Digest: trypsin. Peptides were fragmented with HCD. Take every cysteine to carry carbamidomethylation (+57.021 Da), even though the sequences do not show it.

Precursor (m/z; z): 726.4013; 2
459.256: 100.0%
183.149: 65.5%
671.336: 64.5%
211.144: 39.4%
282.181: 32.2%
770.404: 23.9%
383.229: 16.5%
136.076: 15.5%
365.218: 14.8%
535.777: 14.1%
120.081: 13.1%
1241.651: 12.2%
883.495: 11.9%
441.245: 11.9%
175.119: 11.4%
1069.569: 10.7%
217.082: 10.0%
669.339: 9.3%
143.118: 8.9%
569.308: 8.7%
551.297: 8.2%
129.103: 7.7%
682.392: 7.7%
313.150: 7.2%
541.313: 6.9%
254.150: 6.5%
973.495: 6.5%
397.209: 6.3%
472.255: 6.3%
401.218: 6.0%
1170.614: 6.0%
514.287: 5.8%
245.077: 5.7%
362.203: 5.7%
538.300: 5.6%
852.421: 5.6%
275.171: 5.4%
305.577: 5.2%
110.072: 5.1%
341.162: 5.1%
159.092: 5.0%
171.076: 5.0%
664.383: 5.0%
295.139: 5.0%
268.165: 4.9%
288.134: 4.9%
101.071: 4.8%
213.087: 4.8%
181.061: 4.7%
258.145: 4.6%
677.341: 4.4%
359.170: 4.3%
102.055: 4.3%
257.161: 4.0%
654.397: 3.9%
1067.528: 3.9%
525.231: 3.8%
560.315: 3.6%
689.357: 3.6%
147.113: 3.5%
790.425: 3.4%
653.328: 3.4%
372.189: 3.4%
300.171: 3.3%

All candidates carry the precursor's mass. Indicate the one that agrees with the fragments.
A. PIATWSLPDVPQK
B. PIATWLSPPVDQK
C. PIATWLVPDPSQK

Answer: C (PIATWLVPDPSQK). For the b and y ions, the match counts are 10 for A, 12 for B and 15 for C.

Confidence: secure, 99%
Labelled peaks: 147.11: y1; 275.17: y2; 362.20: y3; 459.26: y4; 671.34: y6; 770.40: y7; 883.50: y8; 1069.57: y9; 1170.61: y10; 1241.65: y11; 211.14: b2; 282.18: b3; 383.23: b4; 569.31: b5; 682.39: b6; 129.10: y1-H2O; 257.16: y2-H2O; 258.15: y2-NH3; 441.25: y4-H2O; 653.33: y6-H2O; 365.22: b4-H2O; 551.30: b5-H2O; 664.38: b6-H2O; 183.15: a2; 541.31: a5; 654.40: a6; 213.09: int(PD); 288.13: int(TW); 295.14: int(PSQ-H2O); 300.17: int(WL); 313.15: int(PSQ); 341.16: int(ATW-H2O); 359.17: int(ATW); 401.22: int(TWL); 472.26: int(IATW); 525.23: int(PDPSQ); 101.07: Imm-Q; 159.09: Imm-W